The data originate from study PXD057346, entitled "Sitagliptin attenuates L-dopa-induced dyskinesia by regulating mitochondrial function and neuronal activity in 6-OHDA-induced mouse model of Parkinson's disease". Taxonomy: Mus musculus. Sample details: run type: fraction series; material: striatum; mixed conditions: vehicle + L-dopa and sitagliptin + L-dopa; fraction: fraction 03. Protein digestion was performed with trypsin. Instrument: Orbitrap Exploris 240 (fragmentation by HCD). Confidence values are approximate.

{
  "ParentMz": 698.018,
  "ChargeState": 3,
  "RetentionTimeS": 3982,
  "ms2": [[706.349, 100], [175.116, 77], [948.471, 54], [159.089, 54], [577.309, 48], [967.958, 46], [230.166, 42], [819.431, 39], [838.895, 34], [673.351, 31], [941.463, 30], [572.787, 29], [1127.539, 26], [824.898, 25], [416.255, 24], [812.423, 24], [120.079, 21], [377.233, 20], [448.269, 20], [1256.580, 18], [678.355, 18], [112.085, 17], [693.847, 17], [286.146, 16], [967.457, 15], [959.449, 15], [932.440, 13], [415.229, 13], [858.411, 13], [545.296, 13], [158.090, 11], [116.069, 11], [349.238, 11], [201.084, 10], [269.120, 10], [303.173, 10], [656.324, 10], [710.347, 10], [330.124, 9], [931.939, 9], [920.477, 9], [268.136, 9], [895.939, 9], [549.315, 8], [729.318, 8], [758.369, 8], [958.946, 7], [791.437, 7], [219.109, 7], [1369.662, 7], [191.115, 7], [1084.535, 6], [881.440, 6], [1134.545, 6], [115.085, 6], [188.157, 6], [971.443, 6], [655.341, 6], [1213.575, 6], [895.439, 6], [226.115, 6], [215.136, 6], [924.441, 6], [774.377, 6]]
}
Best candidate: [TMT6plex]-FAEELEWERQEIQR
Certainty: 99%
Modifications: a TMT 6/10/11-plex tag on the N-terminus; Molecular formula: C90[13C]4H143N24[15N]O29; Calculated mass: 2091.0588 Da; Cleavages seen: 13 of 13; Taxon: Mus musculus
Fragment matches: 112.085 Imm-R-17; 120.079 Imm-F; 158.090 y1-17; 159.089 Imm-W; 175.116 y1; 201.084 internal AE; 230.166 whole tag; 286.146 y2-17; 303.173 y2; 330.124 internal AEE; 349.238 a1; 377.233 b1; 415.229 y6(2+); 416.255 y3; 448.269 b2; 545.296 y4; 549.315 a3; 572.787 y8(2+); 577.309 b3; 655.341 y5-18; 656.324 y5-17; 673.351 y5; 678.355 a4; 693.847 y10(2+); 706.349 b4; 710.347 b9(2+); 758.369 y11(2+); 774.377 b10(2+); 791.437 a5; 812.423 y6-17; 819.431 b5; 838.895 b11(2+); 858.411 y13(2+); 895.439 b12(2+); 895.939 b12(2+) 13C; 920.477 a6; 941.463 y7-17; 948.471 b6; 1127.539 y8-17; 1134.545 b7; 1256.580 y9-17; 1369.662 y10-17